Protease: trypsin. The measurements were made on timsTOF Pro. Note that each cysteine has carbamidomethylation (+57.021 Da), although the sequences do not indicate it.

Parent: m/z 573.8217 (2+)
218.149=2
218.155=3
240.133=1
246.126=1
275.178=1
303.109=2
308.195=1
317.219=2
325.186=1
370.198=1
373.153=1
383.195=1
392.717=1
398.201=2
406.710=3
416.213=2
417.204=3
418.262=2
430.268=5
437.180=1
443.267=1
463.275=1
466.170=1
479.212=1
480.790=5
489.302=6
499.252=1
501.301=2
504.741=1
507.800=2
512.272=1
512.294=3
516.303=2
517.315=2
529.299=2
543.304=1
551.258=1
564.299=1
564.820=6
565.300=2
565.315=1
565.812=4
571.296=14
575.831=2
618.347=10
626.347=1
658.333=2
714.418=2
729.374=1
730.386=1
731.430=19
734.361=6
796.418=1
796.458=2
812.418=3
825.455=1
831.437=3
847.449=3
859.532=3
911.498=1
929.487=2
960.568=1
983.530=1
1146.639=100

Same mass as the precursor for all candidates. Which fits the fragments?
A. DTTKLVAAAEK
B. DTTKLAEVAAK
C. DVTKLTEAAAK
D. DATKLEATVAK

(D)

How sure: 99%
Annotation:
218.15 → y2
317.22 → y3
398.20 → b4-18
406.71 → b8-18^2
416.21 → b4
418.26 → y4
430.27 → y8^2
480.79 → y9^2
489.30 → y5
501.30 → a5
507.80 → y10-17^2
512.27 → b5-17
516.30 → y10^2
529.30 → b5
564.82 → precursor-18^2
565.32 → precursor-17^2
618.35 → y6
658.33 → b6
729.37 → b7
731.43 → y7
812.42 → b8-18
859.53 → y8
911.50 → b9-18
929.49 → b9
960.57 → y9
1146.64 → precursor